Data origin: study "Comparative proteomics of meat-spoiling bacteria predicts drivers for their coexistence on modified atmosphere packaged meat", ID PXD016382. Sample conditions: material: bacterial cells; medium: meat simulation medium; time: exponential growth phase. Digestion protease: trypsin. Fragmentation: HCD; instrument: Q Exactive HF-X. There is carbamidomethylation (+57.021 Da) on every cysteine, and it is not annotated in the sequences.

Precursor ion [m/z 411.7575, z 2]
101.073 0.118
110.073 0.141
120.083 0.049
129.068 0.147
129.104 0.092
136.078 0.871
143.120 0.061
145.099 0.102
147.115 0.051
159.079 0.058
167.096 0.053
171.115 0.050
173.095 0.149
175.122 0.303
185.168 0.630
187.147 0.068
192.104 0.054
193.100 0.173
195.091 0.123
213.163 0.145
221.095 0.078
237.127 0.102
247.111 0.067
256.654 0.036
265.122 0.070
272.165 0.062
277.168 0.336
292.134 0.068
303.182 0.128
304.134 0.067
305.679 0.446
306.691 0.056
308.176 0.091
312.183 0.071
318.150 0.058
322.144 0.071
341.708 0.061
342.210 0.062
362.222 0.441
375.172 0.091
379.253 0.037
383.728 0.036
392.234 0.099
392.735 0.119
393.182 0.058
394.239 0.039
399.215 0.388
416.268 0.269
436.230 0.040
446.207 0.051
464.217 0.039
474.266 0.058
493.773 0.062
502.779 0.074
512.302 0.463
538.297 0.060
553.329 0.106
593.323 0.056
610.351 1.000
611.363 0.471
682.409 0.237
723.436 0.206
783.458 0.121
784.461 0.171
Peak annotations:
  175.122 y1
  303.182 y2
  416.268 y3
  553.329 y4
  277.168 y4++
  610.351 y5
  305.679 y5++
  723.436 y6
  362.222 y6++
  213.163 b2
  593.323 y5-NH3
  185.168 a2
  143.120 int(LG-CO)
  167.096 int(GH-CO)
  171.115 int(LG)
  195.091 int(GH)
  308.176 int(LGH)
  101.073 immonium Q
  110.073 immonium H
Peptide matches:
* VLGHIQR (99%)
PTMs: none | Formula: C36H63N13O9 | Monoisotopic mass: 821.4872 Da | Share of listed intensity explained: 46% | Bond coverage: 6 of 6 | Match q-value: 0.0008 | Organism: Brochothrix thermosphacta | Measured neutral mass: 821.500 Da